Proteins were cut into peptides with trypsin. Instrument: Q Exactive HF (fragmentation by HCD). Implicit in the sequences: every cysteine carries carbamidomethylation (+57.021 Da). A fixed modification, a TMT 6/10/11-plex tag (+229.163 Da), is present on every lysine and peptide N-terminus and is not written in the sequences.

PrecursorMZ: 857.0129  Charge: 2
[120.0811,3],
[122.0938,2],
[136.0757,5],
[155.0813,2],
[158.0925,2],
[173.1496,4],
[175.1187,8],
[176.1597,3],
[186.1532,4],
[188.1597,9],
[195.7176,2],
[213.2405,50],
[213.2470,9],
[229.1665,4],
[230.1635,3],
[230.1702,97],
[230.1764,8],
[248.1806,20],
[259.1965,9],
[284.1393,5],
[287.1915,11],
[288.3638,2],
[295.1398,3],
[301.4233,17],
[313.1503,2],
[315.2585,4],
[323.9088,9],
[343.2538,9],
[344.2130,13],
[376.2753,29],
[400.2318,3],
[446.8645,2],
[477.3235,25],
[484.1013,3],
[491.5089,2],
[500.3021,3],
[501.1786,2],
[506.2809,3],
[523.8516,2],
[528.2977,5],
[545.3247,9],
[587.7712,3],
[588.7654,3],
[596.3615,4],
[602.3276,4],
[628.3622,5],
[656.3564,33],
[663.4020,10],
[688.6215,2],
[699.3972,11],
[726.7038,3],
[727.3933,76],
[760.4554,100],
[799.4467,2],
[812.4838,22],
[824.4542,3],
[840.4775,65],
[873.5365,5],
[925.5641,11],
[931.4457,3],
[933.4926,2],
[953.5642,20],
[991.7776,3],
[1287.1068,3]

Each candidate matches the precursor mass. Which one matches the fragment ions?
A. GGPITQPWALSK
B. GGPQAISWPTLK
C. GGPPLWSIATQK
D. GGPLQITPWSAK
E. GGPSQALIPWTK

E fits best.

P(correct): 99%
Explained peaks: 155.0813 int. GP, 230.1702 intact tag, 259.1965 a1, 284.1393 int. PW, 287.1915 b1, 295.1398 int. PSQ-H2O, 313.1503 int. PSQ, 344.2130 b2, 376.2753 y1, 477.3235 y2, 500.3021 a4, 528.2977 b4, 628.3622 y9-NH3++, 656.3564 b5, 663.4020 y3, 699.3972 a6, 727.3933 b6, 760.4554 y4, 812.4838 a7, 840.4775 b7, 873.5365 y5, 925.5641 a8, 953.5642 b8